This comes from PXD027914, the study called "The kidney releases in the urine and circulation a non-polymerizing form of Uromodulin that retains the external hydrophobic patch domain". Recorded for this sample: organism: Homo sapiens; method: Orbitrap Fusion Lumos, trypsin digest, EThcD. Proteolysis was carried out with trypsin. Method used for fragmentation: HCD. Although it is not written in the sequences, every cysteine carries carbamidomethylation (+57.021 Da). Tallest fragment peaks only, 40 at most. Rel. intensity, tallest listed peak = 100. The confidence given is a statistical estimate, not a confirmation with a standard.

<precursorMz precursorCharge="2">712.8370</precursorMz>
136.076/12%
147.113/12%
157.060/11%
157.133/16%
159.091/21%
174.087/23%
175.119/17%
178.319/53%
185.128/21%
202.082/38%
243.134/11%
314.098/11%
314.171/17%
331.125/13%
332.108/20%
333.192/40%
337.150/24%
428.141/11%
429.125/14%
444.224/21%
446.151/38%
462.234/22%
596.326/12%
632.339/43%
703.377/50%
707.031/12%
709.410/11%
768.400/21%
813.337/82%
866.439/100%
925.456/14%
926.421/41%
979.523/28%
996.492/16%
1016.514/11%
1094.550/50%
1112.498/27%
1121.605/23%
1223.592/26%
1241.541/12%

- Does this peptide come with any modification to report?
  Modifications to report: none.

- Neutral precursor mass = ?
  First m/z − 1.00728, then × 2: 1423.659 Da.

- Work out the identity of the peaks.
  * 136.076 = imm. Y
* 147.113 = y_1
* 159.091 = imm. W
* 174.087 = a_2
* 202.082 = b_2
* 243.134 = int. IE
* 314.098 = b_3-17
* 331.125 = b_3
* 332.108 = int. SED
* 333.192 = y_2
* 428.141 = b_4-18
* 429.125 = b_4-17
* 444.224 = y_3-18
* 446.151 = b_4
* 462.234 = y_3
* 632.339 = y_5
* 703.377 = y_6
* 866.439 = y_7
* 979.523 = y_8
* 1094.550 = y_9
* 1223.592 = y_10

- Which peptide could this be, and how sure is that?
  1. NSEDIYAGIEWK - confident

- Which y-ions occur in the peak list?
  y1, y2, y3, y5, y6, y7, y8, y9 and y10.